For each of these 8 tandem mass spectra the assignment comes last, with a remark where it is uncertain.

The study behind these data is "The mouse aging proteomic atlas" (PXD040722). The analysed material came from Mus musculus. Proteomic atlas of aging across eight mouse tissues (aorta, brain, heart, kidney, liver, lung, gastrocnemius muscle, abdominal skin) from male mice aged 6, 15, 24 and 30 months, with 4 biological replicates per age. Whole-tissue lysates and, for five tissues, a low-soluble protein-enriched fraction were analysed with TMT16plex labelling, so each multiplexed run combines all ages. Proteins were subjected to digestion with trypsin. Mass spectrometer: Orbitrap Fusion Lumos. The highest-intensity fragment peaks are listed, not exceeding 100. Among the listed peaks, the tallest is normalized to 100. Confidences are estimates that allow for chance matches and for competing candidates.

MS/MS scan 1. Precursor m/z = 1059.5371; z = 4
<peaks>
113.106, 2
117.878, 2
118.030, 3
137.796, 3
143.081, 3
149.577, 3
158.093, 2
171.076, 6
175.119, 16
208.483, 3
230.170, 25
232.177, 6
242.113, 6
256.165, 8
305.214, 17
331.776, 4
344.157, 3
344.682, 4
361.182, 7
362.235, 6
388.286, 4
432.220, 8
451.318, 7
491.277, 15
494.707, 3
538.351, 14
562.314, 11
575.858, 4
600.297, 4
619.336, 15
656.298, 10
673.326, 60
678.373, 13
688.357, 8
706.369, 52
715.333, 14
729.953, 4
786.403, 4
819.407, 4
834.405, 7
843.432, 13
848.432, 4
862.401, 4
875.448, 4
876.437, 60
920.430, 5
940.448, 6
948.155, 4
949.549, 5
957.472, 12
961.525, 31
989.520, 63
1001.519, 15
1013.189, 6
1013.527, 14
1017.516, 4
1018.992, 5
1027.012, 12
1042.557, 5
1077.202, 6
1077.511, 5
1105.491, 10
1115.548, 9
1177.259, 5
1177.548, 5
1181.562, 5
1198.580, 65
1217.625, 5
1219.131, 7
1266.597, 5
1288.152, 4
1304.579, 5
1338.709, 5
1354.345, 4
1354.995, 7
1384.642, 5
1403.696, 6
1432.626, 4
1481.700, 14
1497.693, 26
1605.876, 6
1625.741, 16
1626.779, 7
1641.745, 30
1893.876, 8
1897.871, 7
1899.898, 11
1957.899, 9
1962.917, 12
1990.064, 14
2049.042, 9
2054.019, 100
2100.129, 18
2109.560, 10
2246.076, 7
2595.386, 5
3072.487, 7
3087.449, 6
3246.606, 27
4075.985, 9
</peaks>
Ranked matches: {"(tmtpro)-GEAGSP(ox)GIP(ox)GPK(tmtpro)GEDGK(tmtpro)DGSP(ox)GEP(ox)GANGLP(ox)GAAGER": "60%", "(tmtpro)-GEAGSP(ox)GIP(ox)GP(ox)K(tmtpro)GEDGK(tmtpro)DGSPGEP(ox)GANGLP(ox)GAAGER": "10%", "something unlisted": "30%"}
The doubt is over which residue is modified.
Labelled peaks (first sequence): 175.12 -> y1 | 361.18 -> y3 | 432.22 -> y4 | 673.33 -> y7 | 786.40 -> y8 | 843.43 -> y9 | 957.47 -> y10 | 1198.58 -> y13 | 1384.64 -> y15 | 1497.69 -> y16 | 1641.75 -> y18 | 2246.08 -> y21 | 3246.61 -> y28 | 1177.26 -> y31^3+ | 362.24 -> b1 | 491.28 -> b2 | 562.31 -> b3 | 619.34 -> b4 | 706.37 -> b5 | 876.44 -> b7 | 989.52 -> b8 | 1013.19 -> b23^3+ | 1354.35 -> b35^3+ | 158.09 -> y1-NH3 | 344.16 -> y3-NH3 | 656.30 -> y7-NH3 | 940.45 -> y10-NH3 | 1181.56 -> y13-NH3 | 688.36 -> b5-H2O | 678.37 -> a5 | 961.53 -> a8 | 143.08 -> internal AA | 171.08 -> internal P(ox)G | 242.11 -> internal P(ox)GA | 305.21 -> tag ion | 1013.53 -> b23^3+ 13C

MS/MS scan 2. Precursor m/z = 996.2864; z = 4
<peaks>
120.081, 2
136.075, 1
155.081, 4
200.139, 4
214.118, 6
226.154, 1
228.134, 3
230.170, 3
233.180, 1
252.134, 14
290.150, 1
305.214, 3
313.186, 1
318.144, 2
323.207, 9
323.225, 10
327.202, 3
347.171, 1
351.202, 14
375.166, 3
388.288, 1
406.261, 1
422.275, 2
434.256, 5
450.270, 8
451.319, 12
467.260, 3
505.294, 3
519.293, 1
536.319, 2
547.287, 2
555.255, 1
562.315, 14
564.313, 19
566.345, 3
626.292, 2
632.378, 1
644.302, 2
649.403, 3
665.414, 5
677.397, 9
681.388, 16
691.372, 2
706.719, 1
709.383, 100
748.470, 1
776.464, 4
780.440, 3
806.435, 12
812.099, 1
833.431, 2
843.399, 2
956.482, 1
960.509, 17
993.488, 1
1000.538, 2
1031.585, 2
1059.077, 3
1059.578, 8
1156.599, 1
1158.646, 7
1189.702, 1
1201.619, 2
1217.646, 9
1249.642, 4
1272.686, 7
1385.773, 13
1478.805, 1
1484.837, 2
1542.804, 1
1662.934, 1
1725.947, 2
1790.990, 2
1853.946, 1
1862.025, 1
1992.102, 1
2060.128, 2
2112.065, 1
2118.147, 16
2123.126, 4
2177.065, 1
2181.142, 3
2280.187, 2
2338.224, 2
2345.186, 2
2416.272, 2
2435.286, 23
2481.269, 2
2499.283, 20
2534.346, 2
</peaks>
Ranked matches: not identified

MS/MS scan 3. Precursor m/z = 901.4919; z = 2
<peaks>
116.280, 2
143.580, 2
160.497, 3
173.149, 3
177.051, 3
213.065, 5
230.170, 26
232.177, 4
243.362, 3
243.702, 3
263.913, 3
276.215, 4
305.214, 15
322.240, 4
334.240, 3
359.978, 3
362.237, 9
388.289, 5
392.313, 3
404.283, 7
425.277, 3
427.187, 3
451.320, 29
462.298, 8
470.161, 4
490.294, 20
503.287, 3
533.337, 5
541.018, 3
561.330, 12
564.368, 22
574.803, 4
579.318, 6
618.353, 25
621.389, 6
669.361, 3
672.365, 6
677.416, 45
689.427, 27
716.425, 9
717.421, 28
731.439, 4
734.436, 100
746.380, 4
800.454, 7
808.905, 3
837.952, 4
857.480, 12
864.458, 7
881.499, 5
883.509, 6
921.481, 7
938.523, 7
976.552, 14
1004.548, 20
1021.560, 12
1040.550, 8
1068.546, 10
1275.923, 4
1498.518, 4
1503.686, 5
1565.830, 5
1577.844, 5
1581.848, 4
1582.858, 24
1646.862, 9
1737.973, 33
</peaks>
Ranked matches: {"(tmtpro)-GQAGVM(ox)GFP(ox)GP(ox)K(tmtpro)": "90%"}
Modifications: a TMTpro tag on the N-terminus, oxidation on M6, oxidation on P9, oxidation on P11 and a TMTpro tag on K12
Precursor error: +0.2 ppm
Matched intensity: 59%
From protein: Collagen alpha-1(I) chain (Col1a1, P11087)
Labelled peaks: 451.32 -> y1 | 564.37 -> y2 | 621.39 -> y3 | 734.44 -> y4 | 881.50 -> y5 | 938.52 -> y6 | 362.24 -> b1 | 490.29 -> b2 | 561.33 -> b3 | 618.35 -> b4 | 717.42 -> b5 | 864.46 -> b6 | 921.48 -> b7 | 1068.55 -> b8 | 716.43 -> y4-H2O | 1021.56 -> y7-CH4SO | 800.45 -> b6-CH4SO | 857.48 -> b7-CH4SO | 1004.55 -> b8-CH4SO | 334.24 -> a1 | 462.30 -> a2 | 533.34 -> a3 | 689.43 -> a5 | 1040.55 -> a8 | 305.21 -> tag ion

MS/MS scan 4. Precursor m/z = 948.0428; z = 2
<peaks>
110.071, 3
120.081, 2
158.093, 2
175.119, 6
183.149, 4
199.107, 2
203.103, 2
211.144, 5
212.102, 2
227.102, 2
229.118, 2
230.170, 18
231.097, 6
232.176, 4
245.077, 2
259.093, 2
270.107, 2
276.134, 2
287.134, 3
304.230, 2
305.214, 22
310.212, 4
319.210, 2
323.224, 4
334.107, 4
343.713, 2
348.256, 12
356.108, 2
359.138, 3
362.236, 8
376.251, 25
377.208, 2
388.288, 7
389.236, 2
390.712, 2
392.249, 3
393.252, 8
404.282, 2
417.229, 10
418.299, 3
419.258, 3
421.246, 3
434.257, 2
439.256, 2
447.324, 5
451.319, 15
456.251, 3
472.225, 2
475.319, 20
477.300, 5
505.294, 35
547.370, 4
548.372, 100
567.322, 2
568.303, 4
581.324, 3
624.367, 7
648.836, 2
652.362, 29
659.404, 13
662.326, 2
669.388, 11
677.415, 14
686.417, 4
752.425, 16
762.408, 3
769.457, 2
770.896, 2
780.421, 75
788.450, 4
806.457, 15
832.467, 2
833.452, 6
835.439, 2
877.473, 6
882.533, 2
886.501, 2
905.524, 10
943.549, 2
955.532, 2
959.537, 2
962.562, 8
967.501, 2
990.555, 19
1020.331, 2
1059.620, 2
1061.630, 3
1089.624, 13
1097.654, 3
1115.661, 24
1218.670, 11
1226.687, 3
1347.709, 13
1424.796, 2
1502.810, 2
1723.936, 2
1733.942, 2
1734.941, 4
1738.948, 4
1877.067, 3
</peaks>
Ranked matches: {"(tmtpro)-AEFQPLVEEPK(tmtpro)": "99%"}
Modifications: a TMTpro tag on the N-terminus and a TMTpro tag on K11
Precursor error: +0.7 ppm
Matched intensity: 71%
From protein: Albumin (Alb, P07724)
Labelled peaks: 451.32 -> y1 | 548.37 -> y2 | 677.42 -> y3 | 806.46 -> y4 | 905.52 -> y5 | 1115.66 -> y7 | 376.25 -> b1 | 505.29 -> b2 | 652.36 -> b3 | 780.42 -> b4 | 877.47 -> b5 | 990.56 -> b6 | 1089.62 -> b7 | 1218.67 -> b8 | 1347.71 -> b9 | 659.40 -> y3-H2O | 788.45 -> y4-H2O | 1097.65 -> y7-H2O | 1226.69 -> y8-NH3 | 1502.81 -> y10-NH3 | 762.41 -> b4-H2O | 348.26 -> a1 | 477.30 -> a2 | 624.37 -> a3 | 752.43 -> a4 | 962.56 -> a6 | 1061.63 -> a7 | 183.15 -> internal PL-CO | 199.11 -> internal EP-CO | 211.14 -> internal PL | 227.10 -> internal EP | 229.12 -> internal VE | 231.10 -> internal EE-CO | 259.09 -> internal EE | 276.13 -> internal FQ | 310.21 -> internal PLV | 439.26 -> internal PLVE | 120.08 -> imm(F) | 305.21 -> tag ion

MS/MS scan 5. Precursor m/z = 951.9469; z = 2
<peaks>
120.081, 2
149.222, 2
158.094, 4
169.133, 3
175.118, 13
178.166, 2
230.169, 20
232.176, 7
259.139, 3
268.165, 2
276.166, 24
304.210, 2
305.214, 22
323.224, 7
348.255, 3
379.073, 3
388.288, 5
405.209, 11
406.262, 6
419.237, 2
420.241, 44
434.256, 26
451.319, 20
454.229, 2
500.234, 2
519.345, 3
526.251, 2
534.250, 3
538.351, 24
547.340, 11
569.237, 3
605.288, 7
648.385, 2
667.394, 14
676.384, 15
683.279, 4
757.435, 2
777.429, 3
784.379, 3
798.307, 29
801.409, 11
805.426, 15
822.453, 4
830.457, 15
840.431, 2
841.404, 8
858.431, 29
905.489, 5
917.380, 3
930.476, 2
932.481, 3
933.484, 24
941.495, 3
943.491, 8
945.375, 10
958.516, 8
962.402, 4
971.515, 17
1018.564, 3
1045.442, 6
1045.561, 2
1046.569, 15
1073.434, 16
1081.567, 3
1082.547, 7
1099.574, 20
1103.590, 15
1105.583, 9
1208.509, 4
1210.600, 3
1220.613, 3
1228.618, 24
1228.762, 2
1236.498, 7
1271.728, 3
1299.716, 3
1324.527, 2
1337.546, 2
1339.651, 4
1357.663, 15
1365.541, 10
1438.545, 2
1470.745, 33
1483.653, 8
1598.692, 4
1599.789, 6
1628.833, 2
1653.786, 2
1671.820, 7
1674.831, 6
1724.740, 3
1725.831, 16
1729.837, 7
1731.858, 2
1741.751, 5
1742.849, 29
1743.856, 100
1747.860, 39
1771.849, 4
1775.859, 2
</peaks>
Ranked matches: {"[+304.2071]-N[+0.9840]C[+45.9877]NDFQYESK[+304.2071]": "90%"}
From protein: 14-3-3 protein eta (Ywhah, P68510)
Labelled peaks: 451.32 -> y1 | 538.35 -> y2 | 667.39 -> y3 | 830.46 -> y4 | 958.52 -> y5 | 1105.58 -> y6 | 1220.61 -> y7 | 1483.65 -> y9 | 420.24 -> b1 | 569.24 -> b2 | 683.28 -> b3 | 798.31 -> b4 | 945.38 -> b5 | 1073.43 -> b6 | 1236.50 -> b7 | 1365.54 -> b8 | 941.50 -> y5-NH3 | 917.38 -> a5 | 1045.44 -> a6 | 1208.51 -> a7 | 1337.55 -> a8 | 379.07 -> internal C[+45.9877]ND | 120.08 -> imm(F) | 305.21 -> tag ion

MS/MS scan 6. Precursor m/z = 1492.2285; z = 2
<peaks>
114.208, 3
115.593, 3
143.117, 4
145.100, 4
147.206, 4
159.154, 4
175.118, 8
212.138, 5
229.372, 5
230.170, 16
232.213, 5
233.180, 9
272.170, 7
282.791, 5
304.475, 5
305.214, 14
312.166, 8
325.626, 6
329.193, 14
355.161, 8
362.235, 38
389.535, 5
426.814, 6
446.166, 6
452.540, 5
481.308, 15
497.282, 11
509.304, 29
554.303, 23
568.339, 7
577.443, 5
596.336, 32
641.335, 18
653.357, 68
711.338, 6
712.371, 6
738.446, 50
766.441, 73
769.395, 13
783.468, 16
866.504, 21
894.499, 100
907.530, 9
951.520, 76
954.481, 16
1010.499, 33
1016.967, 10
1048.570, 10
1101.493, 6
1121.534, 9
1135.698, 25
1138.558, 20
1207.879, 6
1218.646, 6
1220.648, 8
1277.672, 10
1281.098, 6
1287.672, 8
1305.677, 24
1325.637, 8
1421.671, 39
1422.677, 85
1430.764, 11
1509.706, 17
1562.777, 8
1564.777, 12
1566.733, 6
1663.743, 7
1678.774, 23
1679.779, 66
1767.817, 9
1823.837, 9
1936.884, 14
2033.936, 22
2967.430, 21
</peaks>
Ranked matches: {"(tmtpro)-GFSGLQGPP(ox)GSP(ox)GSPGEQGPSGASGPAGPR": "75%", "something unlisted": "25%"}
Labelled peaks: 175.12 -> y1 | 272.17 -> y2 | 329.19 -> y3 | 497.28 -> y5 | 554.30 -> y6 | 641.34 -> y7 | 712.37 -> y8 | 769.40 -> y9 | 1010.50 -> y12 | 1138.56 -> y13 | 1421.67 -> y16 | 711.34 -> y16^2+ | 1678.77 -> y19 | 1016.97 -> y23^2+ | 362.24 -> b1 | 509.30 -> b2 | 596.34 -> b3 | 653.36 -> b4 | 766.44 -> b5 | 894.50 -> b6 | 951.52 -> b7 | 1048.57 -> b8 | 1218.65 -> b10 | 1305.68 -> b11 | 1562.78 -> b14 | 312.17 -> y3-NH3 | 1121.53 -> y13-NH3 | 1287.67 -> b11-H2O | 481.31 -> a2 | 568.34 -> a3 | 738.45 -> a5 | 866.50 -> a6 | 1277.67 -> a11 | 355.16 -> internal PP(ox)GS | 305.21 -> tag ion

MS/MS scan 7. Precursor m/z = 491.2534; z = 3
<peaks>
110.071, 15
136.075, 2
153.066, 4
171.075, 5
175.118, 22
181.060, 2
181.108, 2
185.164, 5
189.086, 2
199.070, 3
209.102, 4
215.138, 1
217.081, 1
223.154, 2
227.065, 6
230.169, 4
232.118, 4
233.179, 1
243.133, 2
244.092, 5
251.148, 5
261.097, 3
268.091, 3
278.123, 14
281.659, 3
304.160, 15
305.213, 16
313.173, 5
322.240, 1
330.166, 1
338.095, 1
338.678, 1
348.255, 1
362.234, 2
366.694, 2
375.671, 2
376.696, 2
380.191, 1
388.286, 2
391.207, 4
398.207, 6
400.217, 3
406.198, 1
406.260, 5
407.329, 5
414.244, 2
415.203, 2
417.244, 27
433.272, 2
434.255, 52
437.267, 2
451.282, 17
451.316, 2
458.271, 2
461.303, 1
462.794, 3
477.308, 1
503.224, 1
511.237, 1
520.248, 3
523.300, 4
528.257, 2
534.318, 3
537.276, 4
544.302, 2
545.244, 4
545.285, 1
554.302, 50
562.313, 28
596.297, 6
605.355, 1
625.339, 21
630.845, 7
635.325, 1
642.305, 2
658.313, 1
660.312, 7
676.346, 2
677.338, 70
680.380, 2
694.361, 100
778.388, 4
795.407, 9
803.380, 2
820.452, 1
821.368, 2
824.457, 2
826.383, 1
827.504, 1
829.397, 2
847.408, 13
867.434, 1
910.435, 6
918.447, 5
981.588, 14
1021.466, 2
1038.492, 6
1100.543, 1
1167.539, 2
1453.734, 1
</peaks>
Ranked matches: {"(tmtpro)-EQDTS(-h2o)AHLER": "90%"}
Modifications: a TMTpro tag on the N-terminus and dehydration on S5
Precursor error: -0.3 ppm
Matched intensity: 79%
Labelled peaks: 175.12 -> y1 | 304.16 -> y2 | 417.24 -> y3 | 554.30 -> y4 | 625.34 -> y5 | 313.17 -> y5^2+ | 694.36 -> y6 | 795.41 -> y7 | 398.21 -> y7^2+ | 910.44 -> y8 | 1038.49 -> y9 | 434.26 -> b1 | 562.31 -> b2 | 677.34 -> b3 | 778.39 -> b4 | 847.41 -> b5 | 918.45 -> b6 | 528.26 -> b7^2+ | 400.22 -> y3-NH3 | 537.28 -> y4-NH3 | 676.35 -> y6-H2O | 338.68 -> y6-H2O^2+ | 1021.47 -> y9-NH3 | 511.24 -> y9-NH3^2+ | 544.30 -> b2-H2O | 545.29 -> b2-NH3 | 660.31 -> b3-NH3 | 829.40 -> b5-H2O | 406.26 -> a1 | 534.32 -> a2 | 153.07 -> internal TS(-h2o)-H2O | 171.08 -> internal TS(-h2o) | 181.11 -> internal AH-CO | 189.09 -> internal DT-CO | 199.07 -> internal DT-H2O | 209.10 -> internal AH | 215.14 -> internal LE-CO | 217.08 -> internal DT | 223.15 -> internal HL-CO | 243.13 -> internal LE | 244.09 -> internal QD | 251.15 -> internal HL | 278.12 -> internal S(-h2o)AH | 380.19 -> internal HLE | 391.21 -> internal S(-h2o)AHL | 110.07 -> imm(H) | 305.21 -> tag ion

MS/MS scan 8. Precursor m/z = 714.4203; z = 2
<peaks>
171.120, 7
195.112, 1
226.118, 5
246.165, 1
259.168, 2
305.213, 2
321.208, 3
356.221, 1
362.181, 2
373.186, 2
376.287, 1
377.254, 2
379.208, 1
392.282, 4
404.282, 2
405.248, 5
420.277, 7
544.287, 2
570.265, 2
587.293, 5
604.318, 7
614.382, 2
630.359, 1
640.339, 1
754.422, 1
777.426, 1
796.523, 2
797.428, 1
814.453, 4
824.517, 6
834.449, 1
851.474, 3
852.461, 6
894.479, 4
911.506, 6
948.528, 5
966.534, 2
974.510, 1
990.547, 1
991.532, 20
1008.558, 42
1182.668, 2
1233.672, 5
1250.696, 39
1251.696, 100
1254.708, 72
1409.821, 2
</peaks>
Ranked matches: unassigned